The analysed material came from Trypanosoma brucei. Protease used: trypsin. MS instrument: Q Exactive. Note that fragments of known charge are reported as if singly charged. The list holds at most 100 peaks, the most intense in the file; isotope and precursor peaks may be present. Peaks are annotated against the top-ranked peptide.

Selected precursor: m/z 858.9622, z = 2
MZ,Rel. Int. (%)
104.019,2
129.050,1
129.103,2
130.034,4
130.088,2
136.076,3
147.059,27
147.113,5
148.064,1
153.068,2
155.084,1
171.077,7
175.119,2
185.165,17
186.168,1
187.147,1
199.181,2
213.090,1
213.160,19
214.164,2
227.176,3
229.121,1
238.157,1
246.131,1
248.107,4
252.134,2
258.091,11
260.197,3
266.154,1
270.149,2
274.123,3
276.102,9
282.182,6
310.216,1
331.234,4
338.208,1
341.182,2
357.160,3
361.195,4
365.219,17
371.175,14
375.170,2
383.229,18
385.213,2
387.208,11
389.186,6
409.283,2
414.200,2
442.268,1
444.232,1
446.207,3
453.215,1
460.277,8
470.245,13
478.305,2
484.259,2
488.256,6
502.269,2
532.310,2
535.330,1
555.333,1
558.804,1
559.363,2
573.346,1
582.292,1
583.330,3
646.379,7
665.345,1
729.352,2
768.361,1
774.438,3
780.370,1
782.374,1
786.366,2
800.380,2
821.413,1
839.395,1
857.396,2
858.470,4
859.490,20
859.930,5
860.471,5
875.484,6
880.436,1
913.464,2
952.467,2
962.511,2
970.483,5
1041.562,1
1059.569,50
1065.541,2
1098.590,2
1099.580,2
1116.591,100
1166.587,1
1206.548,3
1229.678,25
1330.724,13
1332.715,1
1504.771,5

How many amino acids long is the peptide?
It contains 16 residues.

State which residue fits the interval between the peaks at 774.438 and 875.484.
It works out to 101.046, which fits threonine (T) (residue mass 101.048).

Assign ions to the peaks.
147.113 -> y1; 260.197 -> y2; 331.234 -> y3; 460.277 -> y4; 646.379 -> y6; 774.438 -> y7; 875.484 -> y8; 962.511 -> y9; 1059.569 -> y10; 1116.591 -> y11; 558.804 -> y11^2+; 1229.678 -> y12; 1330.724 -> y13; 1504.771 -> y14; 213.160 -> b2; 387.208 -> b3; 488.256 -> b4; 129.103 -> y1-H2O; 130.088 -> y1-NH3; 442.268 -> y4-H2O; 1041.562 -> y10-H2O; 1098.590 -> y11-H2O; 470.245 -> b4-H2O; 583.330 -> b5-H2O; 185.165 -> a2; 248.107 -> internal C(pam)T-CO; 258.091 -> internal C(pam)T-H2O; 274.123 -> internal VC(pam); 276.102 -> internal C(pam)T; 357.160 -> internal VC(pam)T-H2O; 371.175 -> internal C(pam)TI-H2O; 375.170 -> internal VC(pam)T; 389.186 -> internal C(pam)TI; 414.200 -> internal PSTQ; 446.207 -> internal C(pam)TIG; 186.168 -> a2 isotope; 214.164 -> b2 isotope

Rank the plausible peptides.
IVC(pam)TIGPSTQSVEALK (fairly high, 90%)

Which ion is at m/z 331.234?
The signal at m/z 331.234 corresponds to y3, namely the last 3 residues (ALK), charge 1+.

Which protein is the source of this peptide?
Pyruvate kinase 1 (PYK1, P30615), residues 24 to 39 (other genes whose proteins hold it: 1).

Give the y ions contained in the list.
y1, y2, y3, y4, y6, y7, y8, y9, y10, y11, y12, y13 and y14.

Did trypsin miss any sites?
Missed cleavages: none.